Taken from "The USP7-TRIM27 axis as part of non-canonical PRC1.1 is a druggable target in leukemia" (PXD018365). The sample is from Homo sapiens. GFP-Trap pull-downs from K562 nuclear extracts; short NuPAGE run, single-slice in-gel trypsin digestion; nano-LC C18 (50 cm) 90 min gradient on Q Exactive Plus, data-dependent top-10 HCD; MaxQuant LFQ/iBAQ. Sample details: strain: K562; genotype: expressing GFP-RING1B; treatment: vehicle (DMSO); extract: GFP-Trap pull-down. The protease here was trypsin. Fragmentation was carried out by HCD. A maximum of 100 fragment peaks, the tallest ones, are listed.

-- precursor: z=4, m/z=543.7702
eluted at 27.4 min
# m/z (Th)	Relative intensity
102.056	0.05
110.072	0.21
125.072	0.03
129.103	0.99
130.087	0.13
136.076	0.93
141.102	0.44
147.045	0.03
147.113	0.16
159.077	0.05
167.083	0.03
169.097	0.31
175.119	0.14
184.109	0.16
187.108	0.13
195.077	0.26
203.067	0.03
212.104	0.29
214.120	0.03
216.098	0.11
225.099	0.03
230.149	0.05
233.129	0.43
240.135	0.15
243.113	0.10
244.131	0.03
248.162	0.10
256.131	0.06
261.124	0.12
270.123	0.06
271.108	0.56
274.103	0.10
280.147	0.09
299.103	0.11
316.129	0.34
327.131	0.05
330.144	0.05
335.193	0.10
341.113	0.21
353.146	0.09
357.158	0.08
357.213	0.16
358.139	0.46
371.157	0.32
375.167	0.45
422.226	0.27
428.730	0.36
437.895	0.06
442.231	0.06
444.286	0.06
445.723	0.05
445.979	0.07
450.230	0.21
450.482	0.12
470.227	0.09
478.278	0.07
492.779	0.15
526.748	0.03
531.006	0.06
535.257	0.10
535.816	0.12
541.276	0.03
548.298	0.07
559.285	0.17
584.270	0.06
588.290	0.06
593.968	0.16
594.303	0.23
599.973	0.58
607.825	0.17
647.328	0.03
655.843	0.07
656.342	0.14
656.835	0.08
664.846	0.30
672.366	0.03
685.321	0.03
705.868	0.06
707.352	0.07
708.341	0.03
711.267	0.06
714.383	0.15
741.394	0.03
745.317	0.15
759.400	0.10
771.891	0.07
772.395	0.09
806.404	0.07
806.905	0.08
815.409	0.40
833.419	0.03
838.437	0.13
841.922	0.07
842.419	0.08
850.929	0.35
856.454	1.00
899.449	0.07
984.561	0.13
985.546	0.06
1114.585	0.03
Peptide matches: {"NPYPASDVNTEKPSIHSSTK": 0.99}
Modified residues: none | Chemical formula: C93H146N26O34 | Backbone bonds with an ion: 17 of 19 | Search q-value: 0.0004 | Stretches of unproven order: N1-P2, T10-E11
Interpreted peaks:
| m/z | ion |
|---|---|
| 147.113 | y(1)+ |
| 248.162 | y(2)+ |
| 335.193 | y(3)+ |
| 422.226 | y(4)+ |
| 559.285 | y(5)+ |
| 280.147 | y(5)++ |
| 672.366 | y(6)+ |
| 759.400 | y(7)+ |
| 856.454 | y(8)+ |
| 428.730 | y(8)++ |
| 492.779 | y(9)++ |
| 607.825 | y(11)++ |
| 664.846 | y(12)++ |
| 714.383 | y(13)++ |
| 771.891 | y(14)++ |
| 815.409 | y(15)++ |
| 850.929 | y(16)++ |
| 899.449 | y(17)++ |
| 599.973 | y(17)+++ |
| 450.230 | y(17)++++ |
| 212.104 | b(2)+ |
| 375.167 | b(3)+ |
| 745.317 | b(7)+ |
| 129.103 | y(1)-H2O+ |
| 130.087 | y(1)-NH3+ |
| 230.149 | y(2)-H2O+ |
| 541.276 | y(5)-H2O+ |
| 741.394 | y(7)-H2O+ |
| 838.437 | y(8)-H2O+ |
| 548.298 | y(10)-H2O++ |
| 655.843 | y(12)-H2O++ |
| 705.868 | y(13)-NH3++ |
| 806.404 | y(15)-H2O++ |
| 841.922 | y(16)-H2O++ |
| 842.419 | y(16)-NH3++ |
| 195.077 | b(2)-NH3+ |
| 357.158 | b(3)-H2O+ |
| 358.139 | b(3)-NH3+ |
| 184.109 | a(2)+ |
| 141.102 | int(PA-CO) |
| 159.077 | int(AS) |
| 169.097 | int(PA) |
| 203.067 | int(SD) |
| 214.120 | int(VN) |
| 216.098 | int(NT) |
| 225.099 | int(HS) |
| 233.129 | int(PY-CO) |
| 256.131 | int(PAS) |
| 261.124 | int(PY) |
| 274.103 | int(ASD) |
| 371.157 | int(PASD) |
| 442.231 | int(EKPS) |
| 470.227 | int(PASDV) |
| 584.270 | int(PASDVN) |
| 102.056 | imm E |
| 110.072 | imm H |
| 136.076 | imm Y |
| 450.482 | y(17)++++ isotope |
| 772.395 | y(14)++ isotope |
| 806.905 | y(15)-H2O++ isotope |